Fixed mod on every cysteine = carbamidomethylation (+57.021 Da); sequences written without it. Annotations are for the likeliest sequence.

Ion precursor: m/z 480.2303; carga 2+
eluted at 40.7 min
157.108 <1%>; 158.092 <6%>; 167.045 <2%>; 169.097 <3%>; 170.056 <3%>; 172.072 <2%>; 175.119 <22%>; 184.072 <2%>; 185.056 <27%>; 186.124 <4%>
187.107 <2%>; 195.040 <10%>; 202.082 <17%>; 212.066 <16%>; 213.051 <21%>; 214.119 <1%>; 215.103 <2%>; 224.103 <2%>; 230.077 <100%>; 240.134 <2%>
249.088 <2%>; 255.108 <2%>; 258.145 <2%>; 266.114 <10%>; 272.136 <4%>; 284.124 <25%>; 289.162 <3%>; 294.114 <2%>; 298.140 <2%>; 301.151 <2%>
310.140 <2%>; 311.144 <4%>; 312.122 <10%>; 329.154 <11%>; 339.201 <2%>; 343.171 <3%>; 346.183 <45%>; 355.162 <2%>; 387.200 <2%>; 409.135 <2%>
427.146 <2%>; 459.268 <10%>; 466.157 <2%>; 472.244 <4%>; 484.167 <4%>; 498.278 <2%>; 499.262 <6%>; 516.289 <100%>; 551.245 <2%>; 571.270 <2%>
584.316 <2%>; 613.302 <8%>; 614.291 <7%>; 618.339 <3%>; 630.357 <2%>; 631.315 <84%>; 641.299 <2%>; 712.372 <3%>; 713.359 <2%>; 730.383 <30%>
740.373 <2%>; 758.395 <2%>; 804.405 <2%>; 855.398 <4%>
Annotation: 175.119 -> y1 +R | 289.162 -> y2 +N | 346.183 -> y3 +G | 459.268 -> y4 +I | 516.289 -> y5 +G | 631.315 -> y6 +D | 730.383 -> y7 +V | 230.077 -> b2 +DN | 157.108 -> y1-18 | 158.092 -> y1-17 | 272.136 -> y2-17 | 329.154 -> y3-17 | 499.262 -> y5-17 | 613.302 -> y6-18 | 614.291 -> y6-17 | 712.372 -> y7-18 | 713.359 -> y7-17 | 212.066 -> b2-18 | 213.051 -> b2-17 | 312.122 -> b3-17 | 427.146 -> b4-17 | 484.167 -> b5-17 | 202.082 -> a2 | 301.151 -> a3 | 172.072 -> int(GN) | 186.124 -> int(NV-28) | 187.107 -> int(VD-28) | 214.119 -> int(NV) | 215.103 -> int(VD)
Assignment: DNVDGIGNR [99%]
Precursor error: -0.8 ppm; Bonds covered: 7 of 8; Protein match: Peptidase, M16 family (SPO3371, Q5LN41); Protein positions: 386-394; Order not fixed by the main ion series: D1-N2

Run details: Species in the dataset: Alteromonas macleodii and Ruegeria pomeroyi DSS-3. Sample details: strain: DSS-3; material: cells; medium: acetate. Protease: trypsin. Measured on Orbitrap Fusion.